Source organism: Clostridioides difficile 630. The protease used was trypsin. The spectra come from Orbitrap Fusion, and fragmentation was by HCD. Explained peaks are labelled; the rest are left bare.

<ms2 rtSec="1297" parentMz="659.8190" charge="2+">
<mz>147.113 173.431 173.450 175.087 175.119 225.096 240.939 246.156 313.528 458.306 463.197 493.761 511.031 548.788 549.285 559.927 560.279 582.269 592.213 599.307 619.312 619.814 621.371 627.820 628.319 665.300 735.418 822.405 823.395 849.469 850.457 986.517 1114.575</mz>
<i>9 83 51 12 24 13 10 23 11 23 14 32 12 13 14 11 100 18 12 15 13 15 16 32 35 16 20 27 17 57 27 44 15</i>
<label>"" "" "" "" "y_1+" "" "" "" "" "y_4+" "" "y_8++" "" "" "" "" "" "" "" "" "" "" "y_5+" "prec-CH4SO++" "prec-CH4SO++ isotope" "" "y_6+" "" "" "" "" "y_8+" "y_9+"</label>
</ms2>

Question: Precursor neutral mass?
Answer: Taking the proton mass 1.00728 off the m/z and then multiplying by 2 gives 1317.623 Da.

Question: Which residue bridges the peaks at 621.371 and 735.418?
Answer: The spacing comes out at 114.047. That corresponds to asparagine (N), residue mass 114.043.

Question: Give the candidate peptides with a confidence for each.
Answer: GM(ox)QHNNYGLIR
Reliability: very strong, 99%

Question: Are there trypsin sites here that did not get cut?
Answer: Zero.

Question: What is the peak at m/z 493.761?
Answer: Peak m/z 493.761 -> y_8++: the last 8 residues (HNNYGLIR), charge 2+.

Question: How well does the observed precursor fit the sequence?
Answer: Calculated m/z: 659.8197; error: -1.0 ppm.

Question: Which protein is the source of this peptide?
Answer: Tellurite associated resistance protein (CD630_16390, Q186J3), residues 253 to 263.